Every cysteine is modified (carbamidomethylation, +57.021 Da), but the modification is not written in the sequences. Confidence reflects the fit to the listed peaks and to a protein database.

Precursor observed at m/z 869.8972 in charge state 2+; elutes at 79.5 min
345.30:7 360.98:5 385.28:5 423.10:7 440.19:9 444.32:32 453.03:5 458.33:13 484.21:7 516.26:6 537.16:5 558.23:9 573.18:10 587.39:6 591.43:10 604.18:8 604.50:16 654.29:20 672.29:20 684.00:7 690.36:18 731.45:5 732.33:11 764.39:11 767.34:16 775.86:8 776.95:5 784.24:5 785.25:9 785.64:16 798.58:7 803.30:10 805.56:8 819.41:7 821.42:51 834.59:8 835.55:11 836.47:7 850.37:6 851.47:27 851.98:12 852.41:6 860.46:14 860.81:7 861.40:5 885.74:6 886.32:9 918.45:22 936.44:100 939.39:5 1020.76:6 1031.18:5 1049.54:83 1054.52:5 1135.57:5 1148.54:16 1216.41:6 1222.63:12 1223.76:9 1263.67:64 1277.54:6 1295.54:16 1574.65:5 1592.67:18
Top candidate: STSSIDVLDGCCPSIK - 99%
Modified residues: only the fixed ones; Formula: C70H119N19O28S2; Explained intensity: 63%; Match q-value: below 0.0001; Measured neutral mass: 1737.780 Da
What each peak is:
936.44: y8
1049.54: y9
1263.67: y11
821.42: y7
444.32: y4
918.45: b9
672.29: b7-H2O
1592.67: b15
690.36: b7
1295.54: b12
604.50: y5
1148.54: y10
458.33: b5-H2O
732.33: y13++
764.39: y6
573.18: b6-H2O
591.43: b6
803.30: y7-H2O or b8
775.86: y14++
345.30: b4-H2O
516.26: y9-H2O++
587.39: y5-NH3
1277.54: b12-H2O
1135.57: b11
1574.65: b15-H2O

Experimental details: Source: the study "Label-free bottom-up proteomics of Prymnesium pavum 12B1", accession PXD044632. Organism: Prymnesium parvum. Conditions of this sample: strain: 12B1; material: lyophilized cell pellet; extract: tryptic peptides (urea/SDS lysate). Proteolytic enzyme: trypsin. For these measurements the instrument was Orbitrap Fusion and fragmentation was done by CID. Fragment m/z values are accurate only to about 0.5.